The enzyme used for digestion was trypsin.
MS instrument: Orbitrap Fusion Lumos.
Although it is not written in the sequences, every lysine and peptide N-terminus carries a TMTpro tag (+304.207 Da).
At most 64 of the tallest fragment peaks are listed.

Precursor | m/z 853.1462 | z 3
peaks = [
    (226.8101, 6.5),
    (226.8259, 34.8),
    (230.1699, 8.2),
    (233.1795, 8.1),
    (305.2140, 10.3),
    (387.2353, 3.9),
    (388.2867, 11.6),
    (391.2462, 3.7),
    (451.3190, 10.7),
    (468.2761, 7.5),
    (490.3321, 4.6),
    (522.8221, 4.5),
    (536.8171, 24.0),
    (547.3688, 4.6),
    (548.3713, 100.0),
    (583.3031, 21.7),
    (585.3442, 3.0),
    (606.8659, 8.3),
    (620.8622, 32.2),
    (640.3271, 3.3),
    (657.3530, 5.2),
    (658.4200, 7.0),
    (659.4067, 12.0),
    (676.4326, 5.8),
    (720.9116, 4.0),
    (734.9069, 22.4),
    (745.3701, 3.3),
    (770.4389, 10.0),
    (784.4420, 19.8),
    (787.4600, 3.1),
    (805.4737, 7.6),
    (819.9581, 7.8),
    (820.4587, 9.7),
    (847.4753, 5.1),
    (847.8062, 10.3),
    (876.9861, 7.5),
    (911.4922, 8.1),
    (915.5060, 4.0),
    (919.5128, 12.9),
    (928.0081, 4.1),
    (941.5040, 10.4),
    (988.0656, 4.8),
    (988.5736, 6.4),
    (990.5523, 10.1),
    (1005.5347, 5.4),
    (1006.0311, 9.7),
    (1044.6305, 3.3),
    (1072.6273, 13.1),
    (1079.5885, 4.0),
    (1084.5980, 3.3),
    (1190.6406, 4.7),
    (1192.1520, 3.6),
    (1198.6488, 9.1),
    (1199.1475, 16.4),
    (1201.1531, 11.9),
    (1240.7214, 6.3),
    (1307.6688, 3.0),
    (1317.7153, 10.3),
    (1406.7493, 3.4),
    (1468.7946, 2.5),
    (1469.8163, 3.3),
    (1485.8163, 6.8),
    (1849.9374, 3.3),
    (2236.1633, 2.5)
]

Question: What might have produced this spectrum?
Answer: YDGKPAPMVANEQPK
Match confidence: confident
Other possibilities: nothing close

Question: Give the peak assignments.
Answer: 548.3713 y2; 620.8622 b6^2; 536.8171 b4^2; 734.9069 b8^2; 583.3031 b2; 784.4420 b9^2; 1072.6273 b4; 919.5128 y5; 659.4067 y3-NH3; 451.3190 y1; 941.5040 b12^2; 1317.7153 y9; 305.2140 intact tag; 847.8062 parent-NH3^3 isotope; 990.5523 y6; 820.4587 b10^2 isotope; 1006.0311 b13^2 isotope; 819.9581 b10^2; 805.4737 y4; 876.9861 b11^2; 468.2761 b1; 658.4200 y3-H2O; 1485.8163 y11; 988.5736 y13^2 isotope; 1240.7214 b6; 676.4326 y3; 1005.5347 b13^2; 847.4753 parent-NH3^3; 988.0656 y13^2; 490.3321 internal GK; 640.3271 b3; 1044.6305 a4; 787.4600 y4-H2O; 585.3442 b5^2